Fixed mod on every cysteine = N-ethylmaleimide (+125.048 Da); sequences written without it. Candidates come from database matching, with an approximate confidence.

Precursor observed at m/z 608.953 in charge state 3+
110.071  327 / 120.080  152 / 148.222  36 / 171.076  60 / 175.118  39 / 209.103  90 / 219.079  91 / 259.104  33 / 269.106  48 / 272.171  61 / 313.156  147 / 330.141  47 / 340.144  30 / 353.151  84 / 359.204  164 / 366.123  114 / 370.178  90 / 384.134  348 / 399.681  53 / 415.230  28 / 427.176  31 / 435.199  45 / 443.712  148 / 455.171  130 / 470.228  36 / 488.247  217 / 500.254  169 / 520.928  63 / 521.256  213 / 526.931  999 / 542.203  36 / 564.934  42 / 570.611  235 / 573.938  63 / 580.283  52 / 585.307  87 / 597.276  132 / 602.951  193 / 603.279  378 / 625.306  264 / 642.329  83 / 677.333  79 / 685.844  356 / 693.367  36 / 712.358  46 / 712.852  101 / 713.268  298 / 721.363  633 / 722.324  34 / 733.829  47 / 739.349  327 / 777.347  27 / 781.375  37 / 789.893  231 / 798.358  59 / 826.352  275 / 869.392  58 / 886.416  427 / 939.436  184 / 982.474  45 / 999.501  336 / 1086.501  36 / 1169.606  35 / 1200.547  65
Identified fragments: 175.118 [y1 +R]; 272.171 [y2 +P]; 359.204 [y3 +S]; 488.247 [y4 +E]; 625.306 [y5 +H]; 313.156 [y5^2]; 739.349 [y6 +N]; 370.178 [y6^2]; 886.416 [y7 +F]; 443.712 [y7^2]; 999.501 [y8 +L]; 500.254 [y8^2]; 1169.606 [y10 +GI]; 585.307 [y10^2]; 642.329 [y11^2 +N]; 685.844 [y12^2 +S]; 721.363 [y13^2 +A]; 789.893 [y14^2 +H]; 526.931 [y14^3]; 570.611 [y15^3 +M]; 384.134 [b3 +DMH]; 455.171 [b4 +A]; 542.203 [b5 +S]; 713.268 [b7 +NG]; 826.352 [b8 +I]; 939.436 [b9 +L]; 1086.501 [b10 +F]; 1200.547 [b11 +N]; 733.829 [b13^2 +HE]; 777.347 [b14^2 +S]; 722.324 [y6-NH3]; 869.392 [y7-NH3]; 435.199 [y7-NH3^2]; 982.474 [y8-NH3]; 677.333 [y12-NH3^2]; 712.358 [y13-H2O^2]; 712.852 [y13-NH3^2]; 781.375 [y14-NH3^2]; 366.123 [b3-H2O]; 219.079 [a2]; 427.176 [a4]; 798.358 [a8]; 602.951 [prec-H2O^3]; 603.279 [prec-NH3^3]; 209.103 [internal HA]; 259.104 [internal SNG]; 269.106 [internal MH]; 330.141 [internal ASNG]; 340.144 [internal MHA]; 110.071 [immonium H]; 120.080 [immonium F]
Sequence: DMHASNGILFNHESPR
Chance of being right: 99%
Modified residues: none | Theoretical neutral mass: 1823.8373 Da | Explained intensity: 90% | Cleavages seen: 15 of 15 | Termini: one end was not made by the enzyme | Stretches of unproven order: none

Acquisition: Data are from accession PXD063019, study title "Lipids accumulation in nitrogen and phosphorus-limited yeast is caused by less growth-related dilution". Organisms in this study: Yarrowia lipolytica and Rhodotorula toruloides. Protease for the digest: trypsin. Fragment ions were generated by HCD.